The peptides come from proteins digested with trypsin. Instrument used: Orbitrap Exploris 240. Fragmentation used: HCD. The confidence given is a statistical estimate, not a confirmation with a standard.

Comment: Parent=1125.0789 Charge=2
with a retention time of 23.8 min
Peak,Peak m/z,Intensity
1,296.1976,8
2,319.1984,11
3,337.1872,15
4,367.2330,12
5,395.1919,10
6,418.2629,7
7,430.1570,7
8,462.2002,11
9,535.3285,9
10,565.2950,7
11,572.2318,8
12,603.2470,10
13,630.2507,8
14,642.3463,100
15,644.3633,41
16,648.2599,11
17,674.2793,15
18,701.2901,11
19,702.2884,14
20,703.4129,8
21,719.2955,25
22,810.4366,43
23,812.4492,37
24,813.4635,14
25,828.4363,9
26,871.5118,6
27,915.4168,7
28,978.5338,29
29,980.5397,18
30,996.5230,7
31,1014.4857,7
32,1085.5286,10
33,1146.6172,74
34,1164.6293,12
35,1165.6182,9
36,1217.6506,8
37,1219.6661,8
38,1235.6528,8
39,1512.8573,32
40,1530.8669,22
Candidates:
- FGQEDAAPVVAP[Oxidation]APAPAPEVATK (65%)
- FGQEDAAPVVAPAP[Oxidation]APAPEVATK (5%)
Matched peaks, taking the likeliest candidate:
ion	m/z
internal-PVV	296.1976
y3	319.1984
internal-APAP	337.1872
internal-APVV	367.2330
internal-PAPE	395.1919
y4	418.2629
internal-GQED	430.1570
b4	462.2002
internal-PAPEVA	565.2950
b6-H2O	630.2507
y6	644.3633
b6	648.2599
b7-H2O	701.2901
b7	719.2955
y8	812.4492
b9	915.4168
y10	980.5397
b10	1014.4857
b11	1085.5286
y12-H2O	1146.6172
y12	1164.6293
y13-H2O	1217.6506
y13	1235.6528
y16-H2O	1512.8573
y16	1530.8669